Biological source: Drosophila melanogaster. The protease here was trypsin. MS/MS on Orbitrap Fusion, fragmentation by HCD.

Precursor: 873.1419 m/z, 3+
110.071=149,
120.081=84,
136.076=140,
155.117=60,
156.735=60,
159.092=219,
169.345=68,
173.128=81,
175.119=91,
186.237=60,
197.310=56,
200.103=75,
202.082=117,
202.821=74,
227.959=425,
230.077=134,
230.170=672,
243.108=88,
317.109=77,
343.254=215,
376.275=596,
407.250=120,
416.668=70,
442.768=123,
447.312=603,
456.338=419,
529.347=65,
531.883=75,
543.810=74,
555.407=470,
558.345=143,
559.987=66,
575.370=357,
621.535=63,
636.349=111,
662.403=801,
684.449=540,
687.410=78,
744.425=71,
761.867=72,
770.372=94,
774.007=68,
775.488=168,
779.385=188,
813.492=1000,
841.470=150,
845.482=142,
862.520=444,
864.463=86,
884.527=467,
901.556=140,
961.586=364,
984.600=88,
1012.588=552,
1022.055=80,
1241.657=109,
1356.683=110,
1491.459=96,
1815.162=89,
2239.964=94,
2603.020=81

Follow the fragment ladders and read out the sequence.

The precursor at m/z 873.1419, charge 3+, has a neutral mass of 2616.404 Da.

y ions: C-terminus first, starting mass water plus a proton (19.018):
y1 376.275: +357.257 = K(+229.16)
y2 447.312: +71.037 = A
y3 575.370: +128.058 = Q
y4 662.403: +87.033 = S
y5 775.488: +113.085 = L/I
y6 862.520: +87.032 = S
y7 961.586: +99.066 = V
MH+ exceeds the last y ion by 1655.83, corresponding to a gap, left open

From a start of one proton (1.007), the b ions read from the N-terminal end:
b1 343.254: +342.247 = L/I with the terminal +229.16
b2 456.338: +113.084 = L/I
b3 555.407: +99.069 = V
b4 684.449: +129.042 = E
b5 813.492: +129.043 = E
b6 884.527: +71.035 = A
b7 1012.588: +128.061 = Q
b9 1241.657: +229.069 = tentatively D + N, order unknown
b10 1356.683: +115.026 = D

Joining the ladders at b 1356.683 and y 961.586: 300.15 = a gap, left open

That gives [TMT6plex]-LLVEEAQ[229.069]D[300.15]VSLSQAK[TMT6plex]; these steps do not settle the rest. I and L are not distinguished.

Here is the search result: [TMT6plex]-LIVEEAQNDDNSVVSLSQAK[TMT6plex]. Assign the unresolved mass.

229.069: ND, 229.070 by calculation
300.15: NSV, 300.143 by calculation
Total: 2616.401 Da calculated, 2616.404 Da from the precursor.

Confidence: firm
Labelled peaks:
m/z 376.275: y(1)
m/z 447.312: y(2)
m/z 575.370: y(3)
m/z 662.403: y(4)
m/z 775.488: y(5)
m/z 862.520: y(6)
m/z 961.586: y(7)
m/z 343.254: b(1)
m/z 456.338: b(2)
m/z 555.407: b(3)
m/z 684.449: b(4)
m/z 813.492: b(5)
m/z 884.527: b(6)
m/z 1012.588: b(7)
m/z 1241.657: b(9)
m/z 1356.683: b(10)
m/z 558.345: y(3)-NH3
m/z 200.103: internal AQ
m/z 202.082: internal NS
m/z 230.077: internal ND
m/z 243.108: internal QN
m/z 317.109: internal DNS
m/z 230.170: tag ion